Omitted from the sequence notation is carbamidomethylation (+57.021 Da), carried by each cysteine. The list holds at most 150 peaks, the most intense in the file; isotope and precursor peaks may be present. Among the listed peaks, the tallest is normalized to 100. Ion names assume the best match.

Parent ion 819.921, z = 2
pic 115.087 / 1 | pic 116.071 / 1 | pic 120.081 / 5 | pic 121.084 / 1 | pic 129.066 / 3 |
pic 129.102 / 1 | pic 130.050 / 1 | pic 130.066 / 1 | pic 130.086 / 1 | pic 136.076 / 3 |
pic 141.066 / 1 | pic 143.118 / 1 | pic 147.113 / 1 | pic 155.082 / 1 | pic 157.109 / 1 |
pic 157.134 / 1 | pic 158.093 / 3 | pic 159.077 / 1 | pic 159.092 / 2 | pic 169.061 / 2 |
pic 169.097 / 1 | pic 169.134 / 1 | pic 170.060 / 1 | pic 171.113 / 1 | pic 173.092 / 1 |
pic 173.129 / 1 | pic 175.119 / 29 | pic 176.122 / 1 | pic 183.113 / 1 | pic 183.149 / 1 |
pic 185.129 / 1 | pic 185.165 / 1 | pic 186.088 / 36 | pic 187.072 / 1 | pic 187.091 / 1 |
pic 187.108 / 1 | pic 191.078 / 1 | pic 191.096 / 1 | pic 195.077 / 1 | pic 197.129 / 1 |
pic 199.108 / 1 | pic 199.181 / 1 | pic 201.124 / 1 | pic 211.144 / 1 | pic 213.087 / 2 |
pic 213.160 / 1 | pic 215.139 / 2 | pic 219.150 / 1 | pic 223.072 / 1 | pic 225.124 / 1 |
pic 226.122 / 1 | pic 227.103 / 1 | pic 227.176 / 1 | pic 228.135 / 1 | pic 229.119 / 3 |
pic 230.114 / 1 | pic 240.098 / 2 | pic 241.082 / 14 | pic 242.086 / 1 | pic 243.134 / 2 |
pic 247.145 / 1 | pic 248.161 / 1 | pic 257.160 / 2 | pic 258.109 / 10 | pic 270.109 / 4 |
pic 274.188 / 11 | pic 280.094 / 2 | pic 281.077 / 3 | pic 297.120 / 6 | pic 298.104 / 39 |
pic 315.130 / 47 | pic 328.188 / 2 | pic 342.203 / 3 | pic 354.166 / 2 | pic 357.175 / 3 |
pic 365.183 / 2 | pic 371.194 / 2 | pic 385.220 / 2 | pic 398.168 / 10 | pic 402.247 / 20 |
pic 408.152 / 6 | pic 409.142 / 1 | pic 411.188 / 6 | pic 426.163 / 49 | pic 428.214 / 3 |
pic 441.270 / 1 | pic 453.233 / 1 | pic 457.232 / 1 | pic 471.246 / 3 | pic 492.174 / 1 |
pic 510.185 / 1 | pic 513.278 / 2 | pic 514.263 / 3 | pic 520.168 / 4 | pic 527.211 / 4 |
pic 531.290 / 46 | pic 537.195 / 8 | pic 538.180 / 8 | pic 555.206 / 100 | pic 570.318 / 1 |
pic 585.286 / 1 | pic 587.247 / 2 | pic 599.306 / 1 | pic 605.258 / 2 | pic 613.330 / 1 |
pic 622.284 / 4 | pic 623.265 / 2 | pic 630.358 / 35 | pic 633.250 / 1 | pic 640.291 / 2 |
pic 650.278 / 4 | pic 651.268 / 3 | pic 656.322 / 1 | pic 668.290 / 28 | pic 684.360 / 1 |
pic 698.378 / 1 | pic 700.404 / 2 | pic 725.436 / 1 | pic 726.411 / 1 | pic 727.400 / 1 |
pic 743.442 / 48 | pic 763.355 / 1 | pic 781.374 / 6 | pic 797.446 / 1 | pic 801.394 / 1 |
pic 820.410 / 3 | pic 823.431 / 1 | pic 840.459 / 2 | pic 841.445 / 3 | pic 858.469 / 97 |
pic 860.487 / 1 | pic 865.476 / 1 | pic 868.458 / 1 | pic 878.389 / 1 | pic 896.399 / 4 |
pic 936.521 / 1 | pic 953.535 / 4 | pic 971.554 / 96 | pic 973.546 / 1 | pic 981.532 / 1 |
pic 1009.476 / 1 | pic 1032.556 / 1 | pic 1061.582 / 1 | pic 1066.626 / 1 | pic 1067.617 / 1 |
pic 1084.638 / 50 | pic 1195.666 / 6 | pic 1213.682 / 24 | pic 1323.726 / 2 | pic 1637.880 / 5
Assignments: 175.119 (y1+), 274.188 (y2+), 402.247 (y3+), 531.290 (y4+), 630.358 (y5+), 743.442 (y6+), 858.469 (y7+), 971.554 (y8+), 1084.638 (y9+), 1213.682 (y10+), 241.082 (b2+), 298.104 (b3+), 426.163 (b4+), 555.206 (b5+), 668.290 (b6+), 781.374 (b7+), 896.399 (b8+), 157.109 (y1-H2O+), 158.093 (y1-NH3+), 257.160 (y2-NH3+), 385.220 (y3-NH3+), 513.278 (y4-H2O+), 514.263 (y4-NH3+), 613.330 (y5-NH3+), 725.436 (y6-H2O+), 726.411 (y6-NH3+), 840.459 (y7-H2O+), 841.445 (y7-NH3+), 953.535 (y8-H2O+), 1066.626 (y9-H2O+), 1195.666 (y10-H2O+), 1323.726 (y11-H2O+), 223.072 (b2-H2O+), 280.094 (b3-H2O+), 281.077 (b3-NH3+), 408.152 (b4-H2O+), 537.195 (b5-H2O+), 538.180 (b5-NH3+), 650.278 (b6-H2O+), 651.268 (b6-NH3+), 878.389 (b8-H2O+), 213.087 (a2+), 270.109 (a3+), 398.168 (a4+), 527.211 (a5+), 640.291 (a6+), 159.077 (internal EG-CO), 169.061 (internal EG-H2O), 185.165 (internal LV-CO), 186.088 (internal GQ), 187.072 (internal EG), 199.181 (internal LL-CO), 201.124 (internal LD-CO), 213.160 (internal LV), 215.139 (internal EL-CO), 225.124 (internal EL-H2O), 227.176 (internal LL), 228.135 (internal QV), 229.119 (internal LD), 230.114 (internal QE-CO), 240.098 (internal QE-H2O), 243.134 (internal EL), 258.109 (internal QE), 297.120 (internal EGQ-H2O), 315.130 (internal EGQ), 328.188 (internal DLV), 342.203 (internal LLD), 357.175 (internal VEQ), 371.194 (internal QEL), 428.214 (internal GQEL), 441.270 (internal LDLV), 457.232 (internal DLVE), 471.246 (internal ELLD), 176.122 (y1+ iso1), 187.091 (internal GQ iso1), 242.086 (b2+ iso1)
Best hit: [Gln->pyro-Glu]-QEGQELLDLVEQVR
Confidence: 99%
Calculated mass: 1637.8261 Da
Bond coverage: 12 of 13
Protein: Phosphoenolpyruvate carboxylase (ppc, A0ABY3Z4W4)
Location: 48-61
Observed mass: 1637.827 Da

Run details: organism=Streptomyces rimosus subsp. rimosus. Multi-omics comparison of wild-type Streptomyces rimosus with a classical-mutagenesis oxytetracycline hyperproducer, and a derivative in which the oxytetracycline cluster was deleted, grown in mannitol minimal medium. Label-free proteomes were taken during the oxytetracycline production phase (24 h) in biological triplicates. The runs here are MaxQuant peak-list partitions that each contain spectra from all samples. Experimental condition: material: cells. For digestion, trypsin was used. Mass spectrometer: Q Exactive HF. Multiply charged fragments may be listed at their singly charged m/z, since the data were charge-deconvoluted.